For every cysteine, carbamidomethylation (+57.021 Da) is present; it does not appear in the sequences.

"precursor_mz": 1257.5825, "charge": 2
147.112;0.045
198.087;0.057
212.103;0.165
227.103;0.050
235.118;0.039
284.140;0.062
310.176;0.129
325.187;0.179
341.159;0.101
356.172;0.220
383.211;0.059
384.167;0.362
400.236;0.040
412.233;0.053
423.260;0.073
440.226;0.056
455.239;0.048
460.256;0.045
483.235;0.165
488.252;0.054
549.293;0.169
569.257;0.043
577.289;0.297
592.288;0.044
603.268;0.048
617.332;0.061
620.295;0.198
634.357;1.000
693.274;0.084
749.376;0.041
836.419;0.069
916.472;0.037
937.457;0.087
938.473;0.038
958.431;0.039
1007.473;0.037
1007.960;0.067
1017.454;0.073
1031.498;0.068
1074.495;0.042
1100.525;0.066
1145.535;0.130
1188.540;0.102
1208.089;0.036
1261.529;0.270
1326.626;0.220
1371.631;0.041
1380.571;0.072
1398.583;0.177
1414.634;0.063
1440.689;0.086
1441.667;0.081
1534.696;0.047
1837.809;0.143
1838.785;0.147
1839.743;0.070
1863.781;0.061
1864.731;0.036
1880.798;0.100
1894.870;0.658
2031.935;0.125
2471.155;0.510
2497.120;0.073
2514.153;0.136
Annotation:
ion	m/z
y1 +K	147.112
y2 +Y	310.176
y3 +L	423.260
y5 +PN	634.357
y6 +D	749.376
y7 +S	836.419
y8 +T	937.457
y9 +Y	1100.525
y11 +PE	1326.626
y16	1894.870
y17 +H	2031.935
b2 +[Carbamyl]-GP	198.087
b3 +W	384.167
b4 +V	483.235
b5 +H	620.295
b9	1074.495
b10 +N	1188.540
b12 +PE	1414.634
b16	1880.798
y5-NH3	617.332
y17-H2O++	1007.473
y17-NH3++	1007.960
b16-NH3	1863.781
a3	356.172
a4	455.239
parent	2514.153
internal NP	212.103
internal PE	227.103
internal HP	235.118
internal PW	284.140
internal PNL	325.187
internal PNLY	488.252
internal PEIDN	569.257
internal PEYTSD	693.274
Assignment: [Carbamyl]-GPWVHPEIDNPEYTSDPNLYK
Reliability: 80%
Neutral mass: 2513.150 Da

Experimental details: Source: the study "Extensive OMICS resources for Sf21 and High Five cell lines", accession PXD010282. Organisms in this study: Spodoptera frugiperda and Trichoplusia ni. Recorded for this sample: strain: High Five; material: cells; extract: tryptic peptides, high pH reversed-phase prefractionated; method: MaxQuant Andromeda peak list, HCD FTMS. The protein sample was treated with trypsin for digestion. Processing: isotope clusters collapsed and converted to charge 1; other peaks left as measured.